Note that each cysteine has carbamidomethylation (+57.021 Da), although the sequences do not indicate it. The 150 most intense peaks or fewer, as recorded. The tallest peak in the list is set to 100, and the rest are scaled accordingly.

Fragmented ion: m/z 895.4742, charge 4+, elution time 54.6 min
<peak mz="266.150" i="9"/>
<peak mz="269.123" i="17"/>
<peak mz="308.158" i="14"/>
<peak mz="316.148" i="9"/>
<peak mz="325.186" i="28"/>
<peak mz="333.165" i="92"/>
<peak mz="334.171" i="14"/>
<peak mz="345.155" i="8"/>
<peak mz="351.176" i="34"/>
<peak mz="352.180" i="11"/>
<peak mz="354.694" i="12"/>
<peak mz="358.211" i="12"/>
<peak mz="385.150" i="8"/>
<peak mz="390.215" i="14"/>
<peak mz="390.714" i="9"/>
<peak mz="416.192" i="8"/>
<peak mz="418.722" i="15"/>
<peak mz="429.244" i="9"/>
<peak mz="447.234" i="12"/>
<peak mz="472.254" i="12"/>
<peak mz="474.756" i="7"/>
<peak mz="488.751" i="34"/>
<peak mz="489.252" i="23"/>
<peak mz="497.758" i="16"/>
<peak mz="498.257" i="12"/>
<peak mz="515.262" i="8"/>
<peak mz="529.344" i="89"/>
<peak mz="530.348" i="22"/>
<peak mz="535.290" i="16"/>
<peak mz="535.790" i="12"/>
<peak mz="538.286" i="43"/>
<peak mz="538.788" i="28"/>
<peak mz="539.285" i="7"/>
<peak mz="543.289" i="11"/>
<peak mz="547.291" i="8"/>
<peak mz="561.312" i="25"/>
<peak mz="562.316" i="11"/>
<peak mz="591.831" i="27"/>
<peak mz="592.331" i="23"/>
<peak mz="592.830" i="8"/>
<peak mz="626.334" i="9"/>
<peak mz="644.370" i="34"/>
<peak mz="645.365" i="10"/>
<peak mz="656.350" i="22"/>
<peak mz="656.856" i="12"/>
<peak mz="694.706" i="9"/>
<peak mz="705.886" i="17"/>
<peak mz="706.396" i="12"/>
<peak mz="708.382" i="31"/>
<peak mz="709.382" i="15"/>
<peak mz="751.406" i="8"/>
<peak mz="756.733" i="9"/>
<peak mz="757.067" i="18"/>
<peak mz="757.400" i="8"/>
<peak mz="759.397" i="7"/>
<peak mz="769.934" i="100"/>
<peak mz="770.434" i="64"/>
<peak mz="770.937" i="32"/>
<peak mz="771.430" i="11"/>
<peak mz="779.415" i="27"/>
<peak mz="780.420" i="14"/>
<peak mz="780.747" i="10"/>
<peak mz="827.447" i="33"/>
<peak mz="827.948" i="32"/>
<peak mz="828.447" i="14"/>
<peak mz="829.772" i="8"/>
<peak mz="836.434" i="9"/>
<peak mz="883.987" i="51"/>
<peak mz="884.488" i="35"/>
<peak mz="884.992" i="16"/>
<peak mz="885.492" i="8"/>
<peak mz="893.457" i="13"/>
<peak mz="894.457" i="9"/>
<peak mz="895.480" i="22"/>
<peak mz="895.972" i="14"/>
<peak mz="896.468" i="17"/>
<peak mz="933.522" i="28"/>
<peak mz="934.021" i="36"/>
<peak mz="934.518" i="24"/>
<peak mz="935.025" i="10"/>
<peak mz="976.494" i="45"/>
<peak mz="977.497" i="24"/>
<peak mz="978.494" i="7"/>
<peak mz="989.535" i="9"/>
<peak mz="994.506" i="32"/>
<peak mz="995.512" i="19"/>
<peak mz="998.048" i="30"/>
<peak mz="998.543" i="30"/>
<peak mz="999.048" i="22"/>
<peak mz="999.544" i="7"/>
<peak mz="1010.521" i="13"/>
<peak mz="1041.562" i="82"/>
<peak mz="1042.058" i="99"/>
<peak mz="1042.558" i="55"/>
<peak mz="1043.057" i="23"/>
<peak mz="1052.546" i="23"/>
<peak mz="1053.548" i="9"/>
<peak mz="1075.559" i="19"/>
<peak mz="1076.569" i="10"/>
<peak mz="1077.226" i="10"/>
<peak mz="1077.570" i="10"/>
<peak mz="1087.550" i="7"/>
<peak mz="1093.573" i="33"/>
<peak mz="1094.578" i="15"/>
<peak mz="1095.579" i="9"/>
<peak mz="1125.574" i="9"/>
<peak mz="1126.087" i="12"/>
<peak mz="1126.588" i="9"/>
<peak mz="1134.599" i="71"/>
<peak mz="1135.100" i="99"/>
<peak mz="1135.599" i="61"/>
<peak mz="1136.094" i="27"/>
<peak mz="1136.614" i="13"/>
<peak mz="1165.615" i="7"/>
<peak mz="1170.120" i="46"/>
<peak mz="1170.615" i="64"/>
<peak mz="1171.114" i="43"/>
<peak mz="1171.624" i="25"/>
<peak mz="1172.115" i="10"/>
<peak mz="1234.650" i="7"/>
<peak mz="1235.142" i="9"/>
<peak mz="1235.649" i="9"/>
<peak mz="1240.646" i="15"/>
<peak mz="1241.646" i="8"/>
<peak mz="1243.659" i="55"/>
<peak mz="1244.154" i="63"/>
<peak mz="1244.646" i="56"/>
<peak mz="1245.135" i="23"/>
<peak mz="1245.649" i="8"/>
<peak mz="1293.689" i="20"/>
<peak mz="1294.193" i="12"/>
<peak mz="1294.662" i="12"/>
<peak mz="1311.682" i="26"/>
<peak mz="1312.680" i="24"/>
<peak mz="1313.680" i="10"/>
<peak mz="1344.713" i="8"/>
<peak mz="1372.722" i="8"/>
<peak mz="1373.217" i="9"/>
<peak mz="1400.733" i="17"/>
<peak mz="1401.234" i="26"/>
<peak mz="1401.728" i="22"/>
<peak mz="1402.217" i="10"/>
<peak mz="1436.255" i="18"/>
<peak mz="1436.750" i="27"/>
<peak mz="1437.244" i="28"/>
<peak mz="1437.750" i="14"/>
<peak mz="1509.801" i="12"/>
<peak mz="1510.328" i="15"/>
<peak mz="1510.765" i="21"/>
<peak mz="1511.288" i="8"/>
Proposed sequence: HVNPLFAGGTVFAWSEVLEKAEIPGRQ[+0.9840]DIGALR, 60%
Precursor neutral mass: 3577.868 Da
Labelled peaks: y19^2 iso1 at 1042.058, y20^2 iso1 at 1135.100, b3-H2O at 333.165, y5 at 529.344, y19^2 at 1041.562, y20^2 at 1134.599, y21^2 iso1 at 1170.615, y22^2 iso1 at 1244.154, y20^2 iso2 at 1135.599, y22^2 iso2 at 1244.646, y22^2 at 1243.659, y19^2 iso2 at 1042.558, y16^2 at 883.987, y21^2 at 1170.120, b10-H2O at 976.494, b11-H2O^2 at 538.286, y21^2 iso2 at 1171.114, y17^2 iso1 at 934.021, y16^2 iso1 at 884.488, y6 at 644.370, b3 at 351.176, b10-H2O^2 at 488.751, y15^2 at 827.447, b11 at 1093.573, y15^2 iso1 at 827.948, b10 at 994.506, b6 at 708.382, y18^2 at 998.048, y18^2 iso1 at 998.543, int NPL at 325.186, y17^2 at 933.522, b11-H2O^2 iso1 at 538.788, y27^2 iso2 at 1437.244, b7 at 779.415, y20^2 iso3 at 1136.094, y27^2 iso1 at 1436.750, b13 at 1311.682, y26^2 iso1 at 1401.234, y21^2 iso3 at 1171.624, b5 at 561.312, b10-H2O iso1 at 977.497, b13 iso1 at 1312.680, y17^2 iso2 at 934.518, b10-H2O^2 iso1 at 489.252, y19^2 iso3 at 1043.057, y5 iso1 at 530.348, y18^2 iso2 at 999.048, y26^2 iso2 at 1401.728, b13^2 at 656.350, b10 iso1 at 995.512, b11-H2O at 1075.559, y20^3 iso1 at 757.067, y27^2 at 1436.255, y26^2 at 1400.733, b10^2 at 497.758, y16^2 iso2 at 884.992, b11 iso1 at 1094.578, b6 iso1 at 709.382, b12 at 1240.646, b8^2 at 418.722, b7 iso1 at 780.420, b3-H2O iso1 at 334.171, y27^2 iso3 at 1437.750, y15^2 iso2 at 828.447, b7^2 at 390.215, b9 at 893.457, b9^2 at 447.234, int PLF at 358.211, y28^2 at 1509.801, b13-NH3 at 1294.662, b13^2 iso1 at 656.856, int NPLF at 472.254, b6^2 at 354.694, b10^2 iso1 at 498.257, b3 iso1 at 352.180, b5 iso1 at 562.316, int PLFAGG at 543.289, b11-H2O iso1 at 1076.569, b11-H2O iso2 at 1077.570, b13 iso2 at 1313.680, y17^2 iso3 at 935.025, int SEV at 316.148, y20^3 at 756.733, y22-H2O^2 iso1 at 1235.142, b8 at 836.434, y22-H2O^2 iso2 at 1235.649, b11 iso2 at 1095.579, b7^2 iso1 at 390.714, y18-NH3^2 at 989.535, b9 iso1 at 894.457, y19^3 at 694.706, b11^2 at 547.291, y20^3 iso2 at 757.400, b12 iso1 at 1241.646, y16^2 iso3 at 885.492, int AWS at 345.155, y22-H2O^2 at 1234.650, y18^2 iso3 at 999.544, b10-H2O iso2 at 978.494, b11-H2O^2 iso2 at 539.285

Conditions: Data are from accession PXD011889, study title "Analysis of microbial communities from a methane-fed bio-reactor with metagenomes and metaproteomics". Recorded for this sample: organism: bioreactor microbial community (Methylocystis, Pseudoxanthomonas, Meiothermus); treatment: methane with selenate as electron acceptor. The digesting enzyme was trypsin. How were the spectra acquired? On Q Exactive Plus, using HCD.